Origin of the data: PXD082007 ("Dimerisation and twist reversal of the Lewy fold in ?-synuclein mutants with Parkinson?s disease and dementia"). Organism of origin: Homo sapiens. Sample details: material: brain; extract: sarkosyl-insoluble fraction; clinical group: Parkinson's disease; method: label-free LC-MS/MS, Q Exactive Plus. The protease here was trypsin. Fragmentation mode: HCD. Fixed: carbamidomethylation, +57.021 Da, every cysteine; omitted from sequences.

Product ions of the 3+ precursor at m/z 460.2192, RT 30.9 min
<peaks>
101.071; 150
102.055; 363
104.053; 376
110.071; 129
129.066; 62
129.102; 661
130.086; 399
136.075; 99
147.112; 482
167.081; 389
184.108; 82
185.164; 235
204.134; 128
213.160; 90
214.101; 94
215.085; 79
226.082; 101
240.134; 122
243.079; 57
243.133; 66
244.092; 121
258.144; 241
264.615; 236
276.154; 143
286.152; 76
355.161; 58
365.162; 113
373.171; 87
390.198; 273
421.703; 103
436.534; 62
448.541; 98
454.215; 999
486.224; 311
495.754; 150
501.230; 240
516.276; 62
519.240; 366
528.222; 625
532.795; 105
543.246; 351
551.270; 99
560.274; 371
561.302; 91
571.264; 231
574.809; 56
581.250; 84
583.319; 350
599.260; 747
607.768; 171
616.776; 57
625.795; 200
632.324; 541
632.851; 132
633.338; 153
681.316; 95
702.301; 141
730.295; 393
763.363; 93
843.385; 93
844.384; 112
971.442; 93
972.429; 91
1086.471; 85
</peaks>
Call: QMERAMLENEK
How sure: firm
Other contenders: none found
Modifications: none; Formula: C55H95N17O20S2; Calculated monoisotopic mass: 1377.6381 Da; Error: -1.7 ppm; Explained intensity: 75%; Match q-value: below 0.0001; Protein match: Moesin (MSN, P26038); Measured neutral mass: 1377.636 Da; Residues the ladder does not order: R4-A5
What each peak is: parent-H2O(3+) (454.215), b5-NH3 (599.260), y1-H2O (129.102), b4-NH3 (528.222), y5 (632.324), y1 (147.112), y1-NH3 (130.086), b6-NH3 (730.295), imm(M) (104.053), y9(2+) (560.274), y4 (519.240), imm(E) (102.055), b9-H2O(2+) (543.246), b8-H2O(2+) (486.224), y3 (390.198), y2-H2O (258.144), y4-H2O (501.230), b4-NH3(2+) (264.615), y10(2+) (625.795), b10-H2O(2+) (607.768), a1 (101.071), y8(2+) (495.754), y2 (276.154), int. EN (244.092), b6-H2O(2+) (365.162), b7-H2O(2+) (421.703), int. EN-H2O (226.082), y9-H2O(2+) (551.270), y6 (763.363), b7-NH3 (843.385), b8-H2O (971.442), b8-NH3 (972.429), y3-NH3 (373.171), b9-NH3 (1086.471), int. ER (286.152), int. LE (243.133), b10(2+) (616.776), b2-NH3 (243.079)